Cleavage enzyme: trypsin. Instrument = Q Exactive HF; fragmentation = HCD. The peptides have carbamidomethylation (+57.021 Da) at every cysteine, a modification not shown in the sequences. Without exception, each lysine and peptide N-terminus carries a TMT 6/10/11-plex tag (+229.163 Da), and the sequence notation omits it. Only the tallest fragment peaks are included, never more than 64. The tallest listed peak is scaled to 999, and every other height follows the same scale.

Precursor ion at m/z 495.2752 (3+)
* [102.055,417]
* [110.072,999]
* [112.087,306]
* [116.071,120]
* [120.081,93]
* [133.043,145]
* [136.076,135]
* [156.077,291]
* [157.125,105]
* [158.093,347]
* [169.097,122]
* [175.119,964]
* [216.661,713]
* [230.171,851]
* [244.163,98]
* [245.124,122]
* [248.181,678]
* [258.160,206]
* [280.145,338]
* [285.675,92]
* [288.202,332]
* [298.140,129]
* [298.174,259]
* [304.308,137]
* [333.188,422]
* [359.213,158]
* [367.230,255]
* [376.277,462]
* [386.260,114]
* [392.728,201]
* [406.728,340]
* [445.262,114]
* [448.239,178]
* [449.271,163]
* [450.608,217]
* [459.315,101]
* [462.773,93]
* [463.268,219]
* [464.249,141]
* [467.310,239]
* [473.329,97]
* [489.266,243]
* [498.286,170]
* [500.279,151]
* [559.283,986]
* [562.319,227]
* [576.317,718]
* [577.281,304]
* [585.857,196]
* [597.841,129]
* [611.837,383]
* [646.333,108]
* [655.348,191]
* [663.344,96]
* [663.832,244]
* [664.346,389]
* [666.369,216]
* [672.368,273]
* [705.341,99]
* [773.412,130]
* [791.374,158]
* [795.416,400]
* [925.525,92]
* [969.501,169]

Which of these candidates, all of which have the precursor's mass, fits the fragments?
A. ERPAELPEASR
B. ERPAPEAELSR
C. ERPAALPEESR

Pick A, ERPAELPEASR. b and y ions with a match: 14 for A, 6 for B and 6 for C.

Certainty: very high
Identified fragments: [(175.119, "y1"), (333.188, "y3"), (559.283, "y5"), (280.145, "y5(2+)"), (672.368, "y6"), (969.501, "y9"), (359.213, "b1"), (258.160, "b2(2+)"), (406.728, "b5(2+)"), (925.525, "b6"), (463.268, "b6(2+)"), (576.317, "b8(2+)"), (611.837, "b9(2+)"), (655.348, "b10(2+)"), (158.093, "y1-NH3"), (245.124, "y2-NH3"), (498.286, "b2-NH3"), (298.174, "b3-NH3(2+)"), (795.416, "b5-NH3"), (489.266, "parent-H2O(3+)"), (169.097, "int. PA"), (298.140, "int. PAE"), (102.055, "imm E"), (112.087, "imm R-NH3"), (230.171, "intact tag")]